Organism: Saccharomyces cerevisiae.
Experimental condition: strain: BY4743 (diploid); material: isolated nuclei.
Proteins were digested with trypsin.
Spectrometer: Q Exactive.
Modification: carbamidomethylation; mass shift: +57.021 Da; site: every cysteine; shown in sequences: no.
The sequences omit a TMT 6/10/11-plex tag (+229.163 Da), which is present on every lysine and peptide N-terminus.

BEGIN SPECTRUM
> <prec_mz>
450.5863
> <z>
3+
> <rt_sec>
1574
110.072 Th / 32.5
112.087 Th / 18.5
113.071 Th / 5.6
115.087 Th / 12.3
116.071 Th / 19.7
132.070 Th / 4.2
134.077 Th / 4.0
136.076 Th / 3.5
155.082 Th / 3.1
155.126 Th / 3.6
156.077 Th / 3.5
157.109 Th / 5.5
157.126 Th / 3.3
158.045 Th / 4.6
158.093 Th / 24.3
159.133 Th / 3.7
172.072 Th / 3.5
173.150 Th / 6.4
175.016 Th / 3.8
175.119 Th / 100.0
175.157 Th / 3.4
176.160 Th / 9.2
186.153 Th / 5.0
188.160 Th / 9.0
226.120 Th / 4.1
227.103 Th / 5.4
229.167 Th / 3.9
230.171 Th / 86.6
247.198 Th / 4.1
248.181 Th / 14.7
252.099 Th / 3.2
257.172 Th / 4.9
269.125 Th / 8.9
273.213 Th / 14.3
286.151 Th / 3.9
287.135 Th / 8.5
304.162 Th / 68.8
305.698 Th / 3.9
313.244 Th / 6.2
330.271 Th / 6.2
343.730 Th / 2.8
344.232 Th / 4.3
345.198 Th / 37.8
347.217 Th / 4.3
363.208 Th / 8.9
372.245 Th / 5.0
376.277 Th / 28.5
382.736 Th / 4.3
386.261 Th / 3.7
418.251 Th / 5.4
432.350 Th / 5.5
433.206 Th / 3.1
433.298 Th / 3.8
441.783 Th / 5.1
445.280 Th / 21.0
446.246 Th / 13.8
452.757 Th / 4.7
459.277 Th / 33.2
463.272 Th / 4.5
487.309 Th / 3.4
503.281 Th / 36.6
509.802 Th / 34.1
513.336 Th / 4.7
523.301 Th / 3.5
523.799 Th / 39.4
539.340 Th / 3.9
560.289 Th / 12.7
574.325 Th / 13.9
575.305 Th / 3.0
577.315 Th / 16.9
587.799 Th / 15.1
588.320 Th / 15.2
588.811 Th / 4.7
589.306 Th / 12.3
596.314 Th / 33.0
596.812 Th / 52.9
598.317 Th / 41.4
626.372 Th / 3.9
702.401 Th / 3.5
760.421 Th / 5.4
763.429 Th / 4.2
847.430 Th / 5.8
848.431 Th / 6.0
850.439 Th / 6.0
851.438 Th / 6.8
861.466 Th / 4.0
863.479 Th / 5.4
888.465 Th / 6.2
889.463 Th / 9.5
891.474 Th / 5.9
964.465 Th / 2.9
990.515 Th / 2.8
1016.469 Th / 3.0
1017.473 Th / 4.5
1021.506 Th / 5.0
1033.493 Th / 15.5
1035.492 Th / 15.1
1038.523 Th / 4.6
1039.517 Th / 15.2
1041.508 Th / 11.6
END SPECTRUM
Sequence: DTNKEER (confident)
Chemical formula: C50[13C]8H98N14[15N]2O20; Calculated monoisotopic mass: 1348.7352 Da; Precursor error: +1.4 ppm; Matched intensity: 42%; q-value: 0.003; From protein: Eukaryotic peptide chain release factor GTP-binding subunit (SUP35, P05453); Protein positions: 314-320; Neutral mass: 1348.737 Da; Order not fixed by the main ion series: none
Fragment assignments: 112.087 -> Imm-R-NH3; 157.109 -> y1-H2O; 158.093 -> y1-NH3; 175.119 -> y1; 230.171 -> cleaved tag; 286.151 -> y2-H2O; 287.135 -> y2-NH3; 304.162 -> y2; 345.198 -> b1; 418.251 -> a2; 433.206 -> y3; 446.246 -> b2; 452.757 -> y5^2; 459.277 -> b4^2; 503.281 -> y6^2; 523.799 -> b5^2; 560.289 -> b3; 588.320 -> b6^2; 702.401 -> internal-TNKE